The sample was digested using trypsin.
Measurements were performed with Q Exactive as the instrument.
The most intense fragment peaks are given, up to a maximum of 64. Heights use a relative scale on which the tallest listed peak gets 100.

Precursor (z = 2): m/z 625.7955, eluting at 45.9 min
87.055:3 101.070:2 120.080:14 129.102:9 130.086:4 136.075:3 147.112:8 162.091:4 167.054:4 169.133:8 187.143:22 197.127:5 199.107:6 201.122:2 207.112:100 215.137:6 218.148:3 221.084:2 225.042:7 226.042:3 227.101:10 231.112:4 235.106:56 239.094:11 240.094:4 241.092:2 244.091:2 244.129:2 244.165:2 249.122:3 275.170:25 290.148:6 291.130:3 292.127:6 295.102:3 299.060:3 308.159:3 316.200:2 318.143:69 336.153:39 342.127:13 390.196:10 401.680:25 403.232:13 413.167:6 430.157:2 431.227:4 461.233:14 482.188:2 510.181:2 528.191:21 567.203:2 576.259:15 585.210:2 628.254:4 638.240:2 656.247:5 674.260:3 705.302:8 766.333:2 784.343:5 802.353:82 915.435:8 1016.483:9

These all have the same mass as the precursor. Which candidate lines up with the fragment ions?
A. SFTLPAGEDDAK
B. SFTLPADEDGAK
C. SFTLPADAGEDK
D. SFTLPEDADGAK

D, sequence SFTLPEDADGAK.

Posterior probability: 0.99
Interpreted peaks:
m/z 120.080: immonium F
m/z 129.102: y1-H2O
m/z 130.086: y1-NH3
m/z 147.112: y1
m/z 187.143: TL-CO internal
m/z 197.127: TL-H2O internal
m/z 199.107: PE-CO internal
m/z 201.122: y2-NH3
m/z 207.112: a2
m/z 215.137: TL internal
m/z 218.148: y2
m/z 227.101: PE internal
m/z 231.112: FT-H2O internal
m/z 235.106: b2
m/z 244.091: ADG internal
m/z 249.122: FT internal
m/z 275.170: y3
m/z 308.159: a3
m/z 318.143: b3-H2O
m/z 336.153: b3
m/z 342.127: PED internal
m/z 390.196: y4
m/z 401.680: y8++
m/z 413.167: PEDA internal
m/z 431.227: b4-H2O
m/z 461.233: y5
m/z 528.191: PEDAD internal
m/z 576.259: y6
m/z 585.210: PEDADG internal
m/z 705.302: y7
m/z 784.343: y8-H2O
m/z 802.353: y8
m/z 915.435: y9
m/z 1016.483: y10